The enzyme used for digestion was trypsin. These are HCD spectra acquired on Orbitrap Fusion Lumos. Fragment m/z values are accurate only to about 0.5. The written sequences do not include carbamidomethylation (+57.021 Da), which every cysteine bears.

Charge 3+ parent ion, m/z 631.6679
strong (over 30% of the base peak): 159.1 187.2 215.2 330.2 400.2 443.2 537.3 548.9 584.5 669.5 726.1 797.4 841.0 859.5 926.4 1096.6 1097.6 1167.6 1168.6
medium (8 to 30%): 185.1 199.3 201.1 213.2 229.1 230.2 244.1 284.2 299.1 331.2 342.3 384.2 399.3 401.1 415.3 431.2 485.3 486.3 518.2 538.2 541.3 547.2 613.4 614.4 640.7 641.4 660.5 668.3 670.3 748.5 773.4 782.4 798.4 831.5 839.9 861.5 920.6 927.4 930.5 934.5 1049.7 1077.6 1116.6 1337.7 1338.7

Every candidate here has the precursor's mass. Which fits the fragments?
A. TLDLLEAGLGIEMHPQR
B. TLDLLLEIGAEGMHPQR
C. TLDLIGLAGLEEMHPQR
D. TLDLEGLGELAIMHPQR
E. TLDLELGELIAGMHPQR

Option C: TLDLIGLAGLEEMHPQR.

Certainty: secure
Assigned peaks: a2 (187.2); b2 (215.2); b3 (330.2); b8++ or y6++ (399.3); y3 (400.2); y3 13C (401.1); b4 (443.2); y4 (537.3); y4 13C (538.2); y9++ or b11++ (548.9); y10++ (584.5); b6 or b12++ (613.4); y11++ (640.7); y12-H2O++ (660.5); y5 (668.3); y12++ (669.5); y13++ (726.1); y14-H2O++ (773.4); y14++ (782.4); y6 (797.4); y6 13C (798.4); y15++ (839.9); y7 (926.4); y7 13C (927.4); y9 or b11 (1096.6); y10 (1167.6); y10 13C (1168.6); y12 (1337.7)